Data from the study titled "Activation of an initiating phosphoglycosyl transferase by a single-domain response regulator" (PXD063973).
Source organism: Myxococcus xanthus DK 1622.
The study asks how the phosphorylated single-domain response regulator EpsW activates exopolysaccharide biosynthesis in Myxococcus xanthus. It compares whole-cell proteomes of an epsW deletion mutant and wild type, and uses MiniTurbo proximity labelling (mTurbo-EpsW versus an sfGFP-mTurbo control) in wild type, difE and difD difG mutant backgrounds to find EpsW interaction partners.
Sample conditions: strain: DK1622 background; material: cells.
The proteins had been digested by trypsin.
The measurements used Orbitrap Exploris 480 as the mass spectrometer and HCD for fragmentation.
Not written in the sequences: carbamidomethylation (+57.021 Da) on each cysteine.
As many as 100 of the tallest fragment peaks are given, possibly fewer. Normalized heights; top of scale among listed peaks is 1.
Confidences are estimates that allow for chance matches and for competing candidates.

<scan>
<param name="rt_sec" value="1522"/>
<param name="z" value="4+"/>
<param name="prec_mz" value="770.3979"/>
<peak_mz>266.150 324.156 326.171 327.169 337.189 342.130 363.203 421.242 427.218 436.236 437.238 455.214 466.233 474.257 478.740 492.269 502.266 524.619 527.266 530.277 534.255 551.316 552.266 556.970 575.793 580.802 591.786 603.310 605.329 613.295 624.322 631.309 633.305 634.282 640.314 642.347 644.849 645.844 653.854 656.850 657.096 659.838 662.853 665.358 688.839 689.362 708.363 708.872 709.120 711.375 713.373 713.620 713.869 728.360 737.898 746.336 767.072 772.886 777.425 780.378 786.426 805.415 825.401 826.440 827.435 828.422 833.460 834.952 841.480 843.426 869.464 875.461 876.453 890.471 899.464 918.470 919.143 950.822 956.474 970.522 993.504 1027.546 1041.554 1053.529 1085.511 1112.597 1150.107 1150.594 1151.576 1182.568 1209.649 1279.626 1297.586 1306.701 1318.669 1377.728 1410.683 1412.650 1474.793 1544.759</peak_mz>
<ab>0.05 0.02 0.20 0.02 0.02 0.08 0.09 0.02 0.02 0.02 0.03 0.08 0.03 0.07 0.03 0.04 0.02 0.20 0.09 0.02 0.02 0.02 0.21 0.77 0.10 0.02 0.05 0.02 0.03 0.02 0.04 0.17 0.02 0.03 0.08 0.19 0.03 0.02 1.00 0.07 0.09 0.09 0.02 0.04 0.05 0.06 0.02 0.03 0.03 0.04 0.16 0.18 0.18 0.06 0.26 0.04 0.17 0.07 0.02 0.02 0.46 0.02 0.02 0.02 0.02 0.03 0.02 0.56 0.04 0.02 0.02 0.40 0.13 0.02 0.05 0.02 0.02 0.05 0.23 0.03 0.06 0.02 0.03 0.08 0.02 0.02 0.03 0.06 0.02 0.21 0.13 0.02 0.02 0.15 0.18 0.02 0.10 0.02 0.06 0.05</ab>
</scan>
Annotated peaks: y4 at 474.257; y6 at 642.347; y8 at 841.480; y8(2+) at 421.242; y9 at 970.522; y10 at 1041.554; y11 at 1112.597; y12 at 1209.649; y12(2+) at 605.329; y13 at 1306.701; y13(2+) at 653.854; y13(3+) at 436.236; y14 at 1377.728; y15 at 1474.793; y15(2+) at 737.898; y15(3+) at 492.269; y16(2+) at 786.426; y16(3+) at 524.619; y17(2+) at 834.952; y17(3+) at 556.970; y22(2+) at 1150.107; y22(3+) at 767.072; y23(3+) at 805.415; y25(3+) at 875.461; y26(3+) at 918.470; y27(3+) at 950.822; y27(4+) at 713.373; b3 at 326.171; b4 at 455.214; b5 at 552.266; b6 at 665.358; b7 at 780.378; b12 at 1410.683; y13-H2O(2+) at 644.849; y16-H2O(2+) at 777.425; y17-NH3(2+) at 826.440; y18-H2O(2+) at 890.471; b5-H2O at 534.255; a4 at 427.218; internal-PPA at 266.150; internal-PEP at 324.156; internal-APPA at 337.189; internal-DPE at 342.130; internal-PPPA at 363.203; internal-PEPL at 437.238; internal-PPAAE at 466.233; internal-PKEF at 502.266; internal-PLDPK at 551.316; internal-PKEFE at 631.309; internal-PKEFEP at 728.360; y27(4+) isotope at 713.620; y27(4+) 2nd isotope at 713.869
Best candidate: LDPEPLDPKEFEPPPAPPAAEAKPAPETK 0.99
Chemical formula: C141H216N32O45; Monoisotopic mass: 3077.5597 Da; Mass error: +0.9 ppm; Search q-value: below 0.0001; From protein: OB-fold nucleic acid binding domain protein (MXAN_2808, Q1D8J8); Location: 94-122; Organism: Myxococcus xanthus; Observed mass: 3077.562 Da; Residues whose order the peaks leave open: L1-D2, P8-E12, A22-K23, P24-A25, P26-K29